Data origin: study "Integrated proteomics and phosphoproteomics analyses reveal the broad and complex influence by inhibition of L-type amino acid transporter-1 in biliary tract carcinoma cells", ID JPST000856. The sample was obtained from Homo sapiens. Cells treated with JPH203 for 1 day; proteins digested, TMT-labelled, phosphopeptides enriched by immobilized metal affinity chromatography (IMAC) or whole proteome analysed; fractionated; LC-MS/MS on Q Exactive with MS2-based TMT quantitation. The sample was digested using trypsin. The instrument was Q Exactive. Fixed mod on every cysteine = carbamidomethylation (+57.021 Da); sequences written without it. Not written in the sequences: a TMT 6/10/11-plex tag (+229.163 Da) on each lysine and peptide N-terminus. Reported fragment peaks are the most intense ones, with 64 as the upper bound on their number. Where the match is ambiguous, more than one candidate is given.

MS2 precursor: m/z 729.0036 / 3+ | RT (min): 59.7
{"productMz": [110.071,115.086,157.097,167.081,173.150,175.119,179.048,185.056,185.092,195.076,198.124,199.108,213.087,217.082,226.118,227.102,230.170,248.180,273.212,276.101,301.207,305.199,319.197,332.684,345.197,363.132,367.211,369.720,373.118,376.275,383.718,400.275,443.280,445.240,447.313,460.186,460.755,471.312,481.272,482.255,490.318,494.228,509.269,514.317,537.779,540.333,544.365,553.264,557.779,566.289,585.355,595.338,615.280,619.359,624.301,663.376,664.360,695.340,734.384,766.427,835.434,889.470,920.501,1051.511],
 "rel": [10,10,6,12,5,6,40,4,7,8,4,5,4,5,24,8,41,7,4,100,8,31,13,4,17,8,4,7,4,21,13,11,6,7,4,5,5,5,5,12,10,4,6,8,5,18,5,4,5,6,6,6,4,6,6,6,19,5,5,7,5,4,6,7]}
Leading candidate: GPAST(+79.97)PTYS(+79.97)PAPTQPAPR (20%); alternatively GPAS(+79.97)TPTYS(+79.97)PAPTQPAPR (5%); alternatively GPAS(+79.97)T(+79.97)PTYSPAPTQPAPR (5%)
Labelled peaks (best match): y1 = 175.12, whole tag = 230.17, y7^2+ = 383.72, y7 = 766.43